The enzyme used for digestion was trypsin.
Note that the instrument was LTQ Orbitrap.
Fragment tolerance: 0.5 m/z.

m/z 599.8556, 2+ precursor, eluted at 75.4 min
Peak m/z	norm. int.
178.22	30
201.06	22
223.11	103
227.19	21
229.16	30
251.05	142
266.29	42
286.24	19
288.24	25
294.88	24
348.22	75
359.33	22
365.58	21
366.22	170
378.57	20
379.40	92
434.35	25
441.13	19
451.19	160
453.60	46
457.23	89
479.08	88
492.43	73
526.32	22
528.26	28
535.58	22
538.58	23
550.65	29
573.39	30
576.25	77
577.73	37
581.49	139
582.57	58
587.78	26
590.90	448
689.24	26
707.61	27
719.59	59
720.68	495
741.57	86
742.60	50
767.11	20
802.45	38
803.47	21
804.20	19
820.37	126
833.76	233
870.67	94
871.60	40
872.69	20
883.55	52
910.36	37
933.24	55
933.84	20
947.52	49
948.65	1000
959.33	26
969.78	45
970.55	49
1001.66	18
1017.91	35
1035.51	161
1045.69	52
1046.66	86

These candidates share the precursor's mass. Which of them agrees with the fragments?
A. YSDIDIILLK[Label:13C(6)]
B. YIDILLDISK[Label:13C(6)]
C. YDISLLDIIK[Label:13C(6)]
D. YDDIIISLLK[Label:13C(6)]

A fits best. How many b and y ions match? 14 for A, 5 for B, 8 for C and 6 for D.

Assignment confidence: confident, 99%
Fragment ions: 223.11 a2; 251.05 b2; 266.29 y2; 348.22 b3-H2O; 366.22 b3; 379.40 y3; 451.19 a4; 479.08 b4; 492.43 y4; 576.25 b5-H2O; 590.90 prec-H2O^2; 689.24 b6-H2O; 720.68 y6; 802.45 b7-H2O; 803.47 b7-H2O isotope; 820.37 b7; 833.76 y7; 948.65 y8; 1035.51 y9; 1046.66 b9